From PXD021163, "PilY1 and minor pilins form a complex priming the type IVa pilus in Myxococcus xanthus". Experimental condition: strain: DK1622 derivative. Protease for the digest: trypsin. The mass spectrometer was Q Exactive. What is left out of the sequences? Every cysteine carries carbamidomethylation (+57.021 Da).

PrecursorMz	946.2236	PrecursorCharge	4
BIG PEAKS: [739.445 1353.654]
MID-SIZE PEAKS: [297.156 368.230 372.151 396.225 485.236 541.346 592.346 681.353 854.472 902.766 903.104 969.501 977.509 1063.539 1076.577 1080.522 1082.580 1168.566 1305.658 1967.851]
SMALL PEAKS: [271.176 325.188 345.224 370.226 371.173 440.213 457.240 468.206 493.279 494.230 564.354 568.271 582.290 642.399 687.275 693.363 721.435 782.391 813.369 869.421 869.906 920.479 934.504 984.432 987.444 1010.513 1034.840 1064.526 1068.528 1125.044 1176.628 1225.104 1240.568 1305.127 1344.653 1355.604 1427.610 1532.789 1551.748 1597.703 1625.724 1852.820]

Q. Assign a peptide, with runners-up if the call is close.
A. NAADLPVPAAGVPCISNDSFRFGANSAIDDPTPVVAR - 0.99

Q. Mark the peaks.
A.
271.176,y5++
297.156,int(PAAG)
325.188,int(AGVP)
345.224,y3+
370.226,y7++
371.173,int(PCI)
372.151,b4+
396.225,int(PAAGV)
457.240,a5+
468.206,b5-NH3+
485.236,b5+
493.279,int(PVPAAG)
541.346,y5+
582.290,b6+
642.399,y6+
681.353,b7+
687.275,int(PCISND)
721.435,y7-H2O+
739.445,y7+
854.472,y8+
902.766,y25+++
903.104,y25+++ isotope
920.479,b10+
969.501,y9+
977.509,b11+
1010.513,y19++
1068.528,b21-NH3++
1076.577,b12+
1082.580,y10+
1125.044,y21++
1168.566,y22++
1225.104,y23++
1305.127,y24++
1344.653,y25-H2O++
1353.654,y25++

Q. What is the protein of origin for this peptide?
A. Type IV major pilin protein PilA (pilA, Q59589), residues 101 to 137.

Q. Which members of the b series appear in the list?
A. b4, b5, b6, b7, b10, b11 and b12.

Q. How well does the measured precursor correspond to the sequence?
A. A theoretical m/z of 946.2205 puts the error at +3.3 ppm.

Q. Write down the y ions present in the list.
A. y3, y5, y6, y7, y8, y9, y10, y19, y21, y22, y23, y24 and y25.